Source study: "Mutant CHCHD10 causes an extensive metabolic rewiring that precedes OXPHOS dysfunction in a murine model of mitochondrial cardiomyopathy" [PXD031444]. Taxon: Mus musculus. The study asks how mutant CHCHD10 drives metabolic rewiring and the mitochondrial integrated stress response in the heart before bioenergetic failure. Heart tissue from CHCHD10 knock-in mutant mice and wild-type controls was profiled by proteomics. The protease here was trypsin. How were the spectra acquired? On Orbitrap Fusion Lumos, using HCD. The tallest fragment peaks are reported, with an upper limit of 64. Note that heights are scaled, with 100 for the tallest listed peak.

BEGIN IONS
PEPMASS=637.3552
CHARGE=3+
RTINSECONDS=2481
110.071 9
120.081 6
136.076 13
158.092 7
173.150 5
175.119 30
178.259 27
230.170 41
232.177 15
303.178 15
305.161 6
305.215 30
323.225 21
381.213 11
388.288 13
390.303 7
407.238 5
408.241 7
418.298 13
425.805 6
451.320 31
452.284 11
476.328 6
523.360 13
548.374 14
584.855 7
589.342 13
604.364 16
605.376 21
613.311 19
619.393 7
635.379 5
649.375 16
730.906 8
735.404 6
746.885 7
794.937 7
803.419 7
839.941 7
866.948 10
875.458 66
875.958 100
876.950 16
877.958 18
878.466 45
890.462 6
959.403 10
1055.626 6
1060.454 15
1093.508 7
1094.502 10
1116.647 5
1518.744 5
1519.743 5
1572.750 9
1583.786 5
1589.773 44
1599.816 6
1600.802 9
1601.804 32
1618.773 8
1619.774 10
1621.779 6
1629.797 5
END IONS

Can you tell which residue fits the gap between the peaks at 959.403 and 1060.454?
Measured gap 101.051 versus residue mass 101.048: a match to threonine (T).

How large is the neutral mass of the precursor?
Result 1909.044 Da; calc: (m/z − 1.00728) × 3.

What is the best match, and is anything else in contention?
#1 [TMTpro]-LK[TMTpro]TGC[Carbamidomethyl]EYQFR (very high)

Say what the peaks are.
120.081 = Imm-F; 136.076 = Imm-Y; 158.092 = y1-NH3; 175.119 = y1; 305.161 = y2-NH3; 305.215 = intact tag; 390.303 = a1; 418.298 = b1; 425.805 = b2^2; 476.328 = b3^2; 584.855 = b5^2; 613.311 = y4; 649.375 = b6^2; 730.906 = b7^2; 746.885 = y9^2; 794.937 = b8^2; 959.403 = y7; 1060.454 = y8

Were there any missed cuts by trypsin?
Missed cleavages: 1; C-terminal to K2.